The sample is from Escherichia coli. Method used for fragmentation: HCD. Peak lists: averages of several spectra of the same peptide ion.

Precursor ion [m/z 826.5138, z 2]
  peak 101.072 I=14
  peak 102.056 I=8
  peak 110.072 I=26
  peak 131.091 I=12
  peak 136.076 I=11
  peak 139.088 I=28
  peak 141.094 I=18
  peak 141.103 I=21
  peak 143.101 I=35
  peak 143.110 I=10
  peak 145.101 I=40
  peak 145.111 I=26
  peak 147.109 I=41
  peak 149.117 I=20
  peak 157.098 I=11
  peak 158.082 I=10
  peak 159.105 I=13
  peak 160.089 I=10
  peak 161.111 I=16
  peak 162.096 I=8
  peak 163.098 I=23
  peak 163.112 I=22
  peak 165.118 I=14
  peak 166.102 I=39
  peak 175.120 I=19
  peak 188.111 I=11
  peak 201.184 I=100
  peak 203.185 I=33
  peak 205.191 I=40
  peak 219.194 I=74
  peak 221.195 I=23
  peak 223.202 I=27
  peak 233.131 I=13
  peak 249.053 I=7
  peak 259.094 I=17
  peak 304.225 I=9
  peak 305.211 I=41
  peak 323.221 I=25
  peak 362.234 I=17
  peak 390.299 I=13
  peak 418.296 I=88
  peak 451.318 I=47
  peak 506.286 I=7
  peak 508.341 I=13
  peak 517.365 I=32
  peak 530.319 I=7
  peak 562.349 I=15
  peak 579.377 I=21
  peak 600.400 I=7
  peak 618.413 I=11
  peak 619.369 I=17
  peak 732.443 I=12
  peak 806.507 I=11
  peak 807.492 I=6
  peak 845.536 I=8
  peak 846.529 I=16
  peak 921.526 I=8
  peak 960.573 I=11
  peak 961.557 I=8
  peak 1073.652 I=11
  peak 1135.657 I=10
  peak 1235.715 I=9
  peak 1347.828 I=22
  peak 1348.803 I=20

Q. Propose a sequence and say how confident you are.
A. (itraq8)-LVTIDNIQK(itraq8), 0.99

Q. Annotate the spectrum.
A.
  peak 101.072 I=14 imm. Q
  peak 102.056 I=8 n/a
  peak 110.072 I=26 n/a
  peak 131.091 I=12 n/a
  peak 136.076 I=11 n/a
  peak 139.088 I=28 n/a
  peak 141.094 I=18 n/a
  peak 141.103 I=21 n/a
  peak 143.101 I=35 n/a
  peak 143.110 I=10 n/a
  peak 145.101 I=40 n/a
  peak 145.111 I=26 n/a
  peak 147.109 I=41 n/a
  peak 149.117 I=20 n/a
  peak 157.098 I=11 n/a
  peak 158.082 I=10 n/a
  peak 159.105 I=13 n/a
  peak 160.089 I=10 n/a
  peak 161.111 I=16 n/a
  peak 162.096 I=8 n/a
  peak 163.098 I=23 n/a
  peak 163.112 I=22 n/a
  peak 165.118 I=14 n/a
  peak 166.102 I=39 n/a
  peak 175.120 I=19 n/a
  peak 188.111 I=11 n/a
  peak 201.184 I=100 n/a
  peak 203.185 I=33 n/a
  peak 205.191 I=40 n/a
  peak 219.194 I=74 n/a
  peak 221.195 I=23 n/a
  peak 223.202 I=27 n/a
  peak 233.131 I=13 n/a
  peak 249.053 I=7 n/a
  peak 259.094 I=17 n/a
  peak 304.225 I=9 n/a
  peak 305.211 I=41 cleaved tag
  peak 323.221 I=25 n/a
  peak 362.234 I=17 n/a
  peak 390.299 I=13 a1
  peak 418.296 I=88 b1
  peak 451.318 I=47 y1
  peak 506.286 I=7 n/a
  peak 508.341 I=13 n/a
  peak 517.365 I=32 b2
  peak 530.319 I=7 n/a
  peak 562.349 I=15 y2-NH3
  peak 579.377 I=21 y2
  peak 600.400 I=7 b3-H2O
  peak 618.413 I=11 b3
  peak 619.369 I=17 n/a
  peak 732.443 I=12 n/a
  peak 806.507 I=11 y4
  peak 807.492 I=6 n/a
  peak 845.536 I=8 n/a
  peak 846.529 I=16 b5
  peak 921.526 I=8 y5
  peak 960.573 I=11 b6
  peak 961.557 I=8 n/a
  peak 1073.652 I=11 b7
  peak 1135.657 I=10 y7
  peak 1235.715 I=9 n/a
  peak 1347.828 I=22 n/a
  peak 1348.803 I=20 n/a